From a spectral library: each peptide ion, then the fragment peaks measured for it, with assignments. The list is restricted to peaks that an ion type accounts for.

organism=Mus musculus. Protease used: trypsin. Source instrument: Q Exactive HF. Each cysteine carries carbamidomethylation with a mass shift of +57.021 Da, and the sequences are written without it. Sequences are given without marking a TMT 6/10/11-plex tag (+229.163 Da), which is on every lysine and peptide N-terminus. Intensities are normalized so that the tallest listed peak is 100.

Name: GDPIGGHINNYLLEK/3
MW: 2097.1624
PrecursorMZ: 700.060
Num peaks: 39
102.056 2 immonium E
110.072 100 immonium H
136.076 17 immonium Y
167.093 7 internal-GH-28
195.088 2 internal-GH
223.156 4 internal-HI-28
228.135 2 internal-IN
229.094 5 internal-NN
230.170 44 whole tag
251.151 3 internal-HI
252.110 4 internal-GGH
287.192 3 b1
342.178 2 internal-INN
365.193 2 internal-HIN
376.276 34 y1
392.156 5 internal-NNY
402.219 59 b2
432.233 29 b7^2+
462.247 3 internal-PIGGH
487.307 3 y2-18
488.776 4 b8^2+
499.273 8 b3
505.319 21 y2
545.797 7 b9^2+
584.362 8 a4
602.818 6 b10^2+
612.356 15 b4
618.404 25 y3
669.378 17 b5
684.348 2 b11^2+
698.406 8 a6
726.400 63 b6
731.488 14 y4
835.465 6 a7
863.459 9 b7
894.554 7 y5
1008.596 3 y6
1105.610 2 y7-17
1122.640 4 y7
Certainty: very likely, 90%

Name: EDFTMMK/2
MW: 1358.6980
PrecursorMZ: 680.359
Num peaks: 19
102.055 6 immonium E
120.081 6 immonium F
230.170 100 whole tag
331.217 11 a1
359.213 14 b1
364.151 4 internal-DFT
376.276 51 y1
474.240 46 b2
507.317 15 y2
593.315 6 a3
621.308 12 b3
638.358 8 y3
694.361 6 a4
704.346 6 b4-18
722.357 17 b4
739.405 8 y4
825.401 4 a5
853.397 13 b5
886.470 8 y5
Certainty: near certain, 99%

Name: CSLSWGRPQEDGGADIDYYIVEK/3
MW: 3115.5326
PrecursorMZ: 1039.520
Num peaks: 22
136.076 26 immonium Y
230.170 100 whole tag
362.205 10 a1
376.276 52 y1
390.201 13 b1
477.233 13 b2
505.319 30 y2
562.321 8 a3
590.317 13 b3
604.387 27 y3
677.351 12 b4
685.361 7 y9-17^2+
717.472 14 y4
773.370 46 b11^2+
880.537 8 y5
923.421 15 b15^2+
1037.478 26 b17^2+
1043.599 11 y6
1059.525 9 b7-17
1119.009 7 b18^2+
1158.631 5 y7
1571.818 6 y12
Certainty: near certain, 99%

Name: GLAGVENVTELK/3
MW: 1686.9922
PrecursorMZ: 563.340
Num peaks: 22
102.056 16 immonium E
203.103 5 internal-TE-28
226.082 15 internal-EN-18
230.170 59 whole tag
231.097 6 internal-TE
244.093 5 internal-EN
287.192 5 b1
372.281 4 a2
376.276 86 y1
400.276 17 b2
471.314 33 b3
489.361 59 y2
500.339 3 a4
528.336 100 b4
599.408 28 a5
618.401 29 y3
627.404 54 b5
719.451 40 y4
728.452 5 a6
756.445 48 b6
842.493 6 a7
870.490 41 b7
Certainty: near certain, 99%

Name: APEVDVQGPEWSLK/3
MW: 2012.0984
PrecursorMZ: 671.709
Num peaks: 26
101.072 5 immonium Q
102.056 7 immonium E
155.082 19 internal-GP
159.092 23 immonium W
187.108 5 internal-VD-28
199.108 19 internal-PE-28
215.103 6 internal-VD
227.103 33 internal-PE
230.170 79 whole tag
273.213 11 a1
284.124 10 internal-GPE
301.207 32 b1
376.276 86 y1
441.199 10 internal-PEVD
489.360 68 y2
527.304 30 b3
576.392 50 y3
598.377 5 a4
626.373 13 b4
741.399 100 b5
762.472 26 y4
840.468 17 b6
873.501 6 y5-18
968.526 10 b7
988.571 7 y6
1025.553 6 b8
Certainty: near certain, 99%

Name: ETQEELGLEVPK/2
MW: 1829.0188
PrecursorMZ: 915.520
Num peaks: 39
102.055 3 immonium E
143.118 2 internal-LG-28
171.113 4 internal-LG
230.113 3 internal-TQ
230.170 69 whole tag
259.093 2 internal-EE
300.156 3 internal-ELG
331.218 12 a1
359.158 2 internal-TQE
359.213 23 b1
376.276 26 y1
432.266 5 a2
460.261 12 b2
473.329 100 y2
560.324 6 a3
570.306 2 b3-18
572.398 10 y3
588.320 15 b3
689.365 8 a4
701.443 5 y4
717.363 21 b4
814.526 3 y5
818.411 11 a5
828.392 2 b5-18
846.406 36 b5
871.548 6 y6
931.495 4 a6
959.489 16 b6
984.633 3 y7
998.503 2 b7-18
1016.511 30 b7
1101.601 6 a8
1129.595 13 b8
1230.640 3 a9
1240.631 2 b9-18
1241.616 2 b9-17
1258.639 23 b9
1329.713 2 a10
1357.708 6 b10
Certainty: near certain, 99%